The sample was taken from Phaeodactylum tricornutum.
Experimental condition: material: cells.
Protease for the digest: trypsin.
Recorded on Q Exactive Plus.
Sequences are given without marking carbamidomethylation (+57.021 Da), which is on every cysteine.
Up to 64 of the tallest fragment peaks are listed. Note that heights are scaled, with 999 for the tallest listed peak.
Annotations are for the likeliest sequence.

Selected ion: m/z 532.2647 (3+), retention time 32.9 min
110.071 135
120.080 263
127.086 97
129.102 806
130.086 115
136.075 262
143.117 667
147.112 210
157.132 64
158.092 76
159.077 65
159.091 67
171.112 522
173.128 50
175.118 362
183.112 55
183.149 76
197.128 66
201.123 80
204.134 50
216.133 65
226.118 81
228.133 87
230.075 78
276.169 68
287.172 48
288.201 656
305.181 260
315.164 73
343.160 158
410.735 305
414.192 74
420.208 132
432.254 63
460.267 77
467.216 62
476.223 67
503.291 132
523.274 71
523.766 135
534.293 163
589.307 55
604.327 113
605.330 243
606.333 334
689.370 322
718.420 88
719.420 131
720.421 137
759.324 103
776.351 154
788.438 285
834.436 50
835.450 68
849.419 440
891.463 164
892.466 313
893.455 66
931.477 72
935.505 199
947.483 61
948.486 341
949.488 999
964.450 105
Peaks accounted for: 175.118 = y1, 460.267 = y3, 589.307 = y4, 849.419 = y6, 964.450 = y7, 171.112 = b2, 158.092 = y1-NH3, 143.117 = a2, 136.075 = immonium Y, 159.091 = immonium W
Candidate: AVASSSKDPYEWVR (90%)
PTMs: none | Molecular formula: C71H107N19O23 | Precursor error: -4.0 ppm | Bond coverage: 6 of 13 | Protein match: CW-type domain-containing protein (PTTT1_LOCUS5299, A0A8J9S2Q7) | Species: Phaeodactylum tricornutum | Neutral mass: 1593.772 Da | Residues the ladder does not order: A1-V2, A3-K7, P9-Y10, W12-V13
Another precursor seems to contribute: KFVWAAVSR, 2+, precursor 532.31. Ions: 276.169 = b2, 432.254 = y4, 503.291 = y5, 689.370 = y6, 788.438 = y7, 935.505 = y8